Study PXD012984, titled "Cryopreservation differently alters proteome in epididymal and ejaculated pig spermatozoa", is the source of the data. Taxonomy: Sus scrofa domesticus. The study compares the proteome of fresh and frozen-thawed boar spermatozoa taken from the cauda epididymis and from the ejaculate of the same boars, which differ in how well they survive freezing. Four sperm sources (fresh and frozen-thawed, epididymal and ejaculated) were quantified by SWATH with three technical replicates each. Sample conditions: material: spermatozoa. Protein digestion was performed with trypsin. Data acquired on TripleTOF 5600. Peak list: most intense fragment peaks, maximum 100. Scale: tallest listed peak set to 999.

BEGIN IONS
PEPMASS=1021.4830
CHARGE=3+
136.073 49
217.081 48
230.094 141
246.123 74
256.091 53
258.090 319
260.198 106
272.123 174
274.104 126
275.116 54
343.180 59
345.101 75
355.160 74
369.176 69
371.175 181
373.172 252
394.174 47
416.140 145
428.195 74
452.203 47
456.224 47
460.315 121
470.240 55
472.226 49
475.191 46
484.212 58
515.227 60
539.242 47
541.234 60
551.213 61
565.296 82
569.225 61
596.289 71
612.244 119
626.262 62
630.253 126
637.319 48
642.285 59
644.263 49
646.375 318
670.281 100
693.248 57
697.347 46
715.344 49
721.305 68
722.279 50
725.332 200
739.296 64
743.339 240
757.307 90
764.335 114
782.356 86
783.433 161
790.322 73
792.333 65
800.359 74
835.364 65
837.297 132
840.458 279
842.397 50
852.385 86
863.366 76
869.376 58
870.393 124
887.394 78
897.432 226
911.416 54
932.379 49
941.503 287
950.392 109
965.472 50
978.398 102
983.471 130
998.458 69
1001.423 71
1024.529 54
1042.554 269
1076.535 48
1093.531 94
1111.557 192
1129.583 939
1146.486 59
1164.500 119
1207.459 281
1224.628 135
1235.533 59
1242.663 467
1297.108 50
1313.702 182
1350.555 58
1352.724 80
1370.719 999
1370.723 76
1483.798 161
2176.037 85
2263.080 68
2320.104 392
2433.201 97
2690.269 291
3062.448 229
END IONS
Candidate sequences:
* VGDTPC(cam)IGSGGYADNDIGAISTTGHGESILK - 99%
PTMs: carbamidomethylation on C6
Precursor error: -0.9 ppm
Intensity explained: 63%
Backbone bonds with an ion: 23 of 30
Neutral mass: 3061.427 Da
Ion assignments: 136.073: imm Y, 217.081: int. DT, 230.094: int. PC(cam)-CO, 256.091: int. GDT-H2O, 258.090: int. PC(cam), 260.198: y2, 272.123: b3, 274.104: int. GDT, 345.101: int. DND, 355.160: b4-H2O, 371.175: int. PC(cam)I, 373.172: b4, 416.140: int. ADND, 428.195: int. PC(cam)IG, 460.315: y4, 515.227: int. PC(cam)IGS, 565.296: y11^2, 612.244: b6-H2O, 630.253: b6, 646.375: y6, 715.344: a7, 725.332: b7-H2O, 743.339: b7, 782.356: b8-H2O, 783.433: y7, 800.359: b8, 840.458: y8, 869.376: b9-H2O, 887.394: b9, 941.503: y9, 1001.423: b11, 1024.529: y10-H2O, 1042.554: y10, 1111.557: y11-H2O, 1129.583: y11, 1146.486: b12-H2O, 1164.500: b12, 1235.533: b13, 1242.663: y12, 1297.108: y26^2, 1313.702: y13, 1350.555: b14, 1352.724: y14-H2O, 1370.723: y14, 1483.798: y15, 2176.037: y22, 2263.080: y23, 2320.104: y24, 2433.201: y25, 2690.269: y27, 3062.448: prec